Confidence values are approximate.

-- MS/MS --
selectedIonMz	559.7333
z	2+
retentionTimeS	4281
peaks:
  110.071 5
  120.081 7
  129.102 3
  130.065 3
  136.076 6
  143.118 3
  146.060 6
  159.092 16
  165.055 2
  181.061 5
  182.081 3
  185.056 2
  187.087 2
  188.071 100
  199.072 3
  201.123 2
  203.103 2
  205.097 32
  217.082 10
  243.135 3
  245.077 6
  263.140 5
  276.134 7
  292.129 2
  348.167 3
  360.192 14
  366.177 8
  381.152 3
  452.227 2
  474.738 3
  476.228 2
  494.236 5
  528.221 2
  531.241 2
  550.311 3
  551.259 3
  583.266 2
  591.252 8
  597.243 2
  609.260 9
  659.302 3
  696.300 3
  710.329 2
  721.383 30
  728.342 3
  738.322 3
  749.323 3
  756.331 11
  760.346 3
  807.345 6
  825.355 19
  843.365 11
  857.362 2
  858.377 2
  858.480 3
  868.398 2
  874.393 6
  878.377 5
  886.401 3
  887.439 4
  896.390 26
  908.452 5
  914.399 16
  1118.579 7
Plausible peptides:
- DENTVHMSW (99%)
Modified residues: none; Elemental formula: C47H67N13O17S; Precursor error: +2.0 ppm; Bonds covered: 6 of 8; Protein match: Collagen alpha-1(XII) chain (COL12A1, Q99715); Taxon: Homo sapiens; Measured neutral mass: 1117.452 Da; Order not shown by the fragments: D1-E2, V5-H6
Peaks accounted for:
110.071  immonium H
159.092  immonium W
187.087  y1-H2O+
205.097  y1+
217.082  a2+
245.077  b2+
292.129  y2+
659.302  y5+
696.300  b6+
760.346  y6+
857.362  y7-NH3+
874.393  y7+

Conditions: Organism(s): Homo sapiens. The sample: material: primary tumor tissue (large intestine); clinical group: colorectal adenocarcinoma; extract: HLA class I peptides (W6/32 immunoprecipitation). Prep note: protease digestion skipped. The instrument used was Orbitrap Ascend.